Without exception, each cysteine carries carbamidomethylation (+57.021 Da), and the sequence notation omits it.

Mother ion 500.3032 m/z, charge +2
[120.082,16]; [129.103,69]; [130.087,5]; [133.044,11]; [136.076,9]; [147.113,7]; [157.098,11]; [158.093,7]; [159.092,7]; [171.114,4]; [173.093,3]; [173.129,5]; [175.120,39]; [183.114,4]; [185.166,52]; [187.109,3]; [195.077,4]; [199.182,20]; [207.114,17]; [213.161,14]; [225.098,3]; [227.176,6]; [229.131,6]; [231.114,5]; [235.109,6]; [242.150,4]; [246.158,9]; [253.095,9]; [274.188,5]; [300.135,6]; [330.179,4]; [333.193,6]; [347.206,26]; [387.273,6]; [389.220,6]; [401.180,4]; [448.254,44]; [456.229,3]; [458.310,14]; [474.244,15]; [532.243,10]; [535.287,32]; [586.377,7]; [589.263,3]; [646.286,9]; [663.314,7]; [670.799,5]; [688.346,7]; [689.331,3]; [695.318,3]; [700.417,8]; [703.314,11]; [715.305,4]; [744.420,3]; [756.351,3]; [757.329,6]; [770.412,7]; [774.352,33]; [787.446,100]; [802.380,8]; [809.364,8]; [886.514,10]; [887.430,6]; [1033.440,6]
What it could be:
- LVSNQAIVR (confidence 99%)
PTMs: none
Chemical formula: C43H78N14O13
Error: +4.6 ppm
Cleavages seen: 7 of 8
Residues the ladder does not order: N4-Q5
Peak identities:
* 158.093 = y1-NH3
* 175.120 = y1
* 185.166 = a2
* 213.161 = b2
* 274.188 = y2
* 387.273 = y3
* 401.180 = internal SNQA
* 458.310 = y4
* 700.417 = y6
* 770.412 = y7-NH3
* 787.446 = y7
* 886.514 = y8

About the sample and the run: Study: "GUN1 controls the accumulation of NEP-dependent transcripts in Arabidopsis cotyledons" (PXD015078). Organism of origin: Arabidopsis thaliana. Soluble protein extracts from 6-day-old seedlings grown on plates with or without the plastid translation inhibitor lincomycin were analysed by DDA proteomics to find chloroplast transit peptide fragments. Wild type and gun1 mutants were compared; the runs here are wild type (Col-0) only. Conditions of this sample: strain: Col-0; genotype: wild type; material: seedlings (cotyledons); treatment: lincomycin; time: 6 days after sowing; extract: soluble protein fraction. Peptides were produced with trypsin as the protease. MS used: Q Exactive.